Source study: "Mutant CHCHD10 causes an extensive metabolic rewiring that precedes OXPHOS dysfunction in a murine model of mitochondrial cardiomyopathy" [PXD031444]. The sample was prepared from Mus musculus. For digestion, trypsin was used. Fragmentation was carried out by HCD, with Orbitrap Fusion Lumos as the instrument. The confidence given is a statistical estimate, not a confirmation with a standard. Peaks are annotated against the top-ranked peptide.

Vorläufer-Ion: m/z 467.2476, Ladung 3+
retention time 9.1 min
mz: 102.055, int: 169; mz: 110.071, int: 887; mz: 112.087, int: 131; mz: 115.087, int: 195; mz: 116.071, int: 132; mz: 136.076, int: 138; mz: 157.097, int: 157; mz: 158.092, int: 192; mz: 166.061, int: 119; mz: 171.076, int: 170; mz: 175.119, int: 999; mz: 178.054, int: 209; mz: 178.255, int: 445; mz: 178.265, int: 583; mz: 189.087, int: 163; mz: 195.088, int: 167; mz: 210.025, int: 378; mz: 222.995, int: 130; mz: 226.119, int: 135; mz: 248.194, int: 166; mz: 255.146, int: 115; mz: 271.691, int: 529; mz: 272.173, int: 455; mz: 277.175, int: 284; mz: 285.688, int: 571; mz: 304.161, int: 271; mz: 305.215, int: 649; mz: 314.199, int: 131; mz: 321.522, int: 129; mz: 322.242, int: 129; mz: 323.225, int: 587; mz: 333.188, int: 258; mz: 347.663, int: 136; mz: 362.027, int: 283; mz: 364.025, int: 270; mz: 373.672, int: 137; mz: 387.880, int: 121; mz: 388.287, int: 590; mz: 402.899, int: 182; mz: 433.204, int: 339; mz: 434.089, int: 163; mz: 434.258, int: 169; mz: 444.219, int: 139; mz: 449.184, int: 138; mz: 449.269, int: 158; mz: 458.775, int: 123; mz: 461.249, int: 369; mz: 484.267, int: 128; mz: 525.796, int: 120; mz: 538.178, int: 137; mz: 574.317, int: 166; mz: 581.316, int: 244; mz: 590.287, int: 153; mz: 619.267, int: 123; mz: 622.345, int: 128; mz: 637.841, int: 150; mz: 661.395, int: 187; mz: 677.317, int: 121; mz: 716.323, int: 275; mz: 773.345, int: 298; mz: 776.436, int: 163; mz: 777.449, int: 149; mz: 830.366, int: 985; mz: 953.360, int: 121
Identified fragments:
175.119: y1
830.366: y8
110.071: H immonium
305.215: intact tag
285.688: b2++
461.249: precursor-H2O+++
433.204: y3
773.345: y7
277.175: b2-NH3++
716.323: y6
304.161: y2
158.092: y1-NH3
102.055: E immonium
226.119: internal-GPA
314.199: b3++
112.087: R-NH3 immonium
484.267: b7++
619.267: y5
Likeliest peptide: [TMTpro]-KHGGPADEER (more likely than not) or K[TMTpro]HGGPADEER (less likely)
Positional isomers that this scan does not fully resolve.
Taxon: Mus musculus
Precursor neutral mass: 1398.721 Da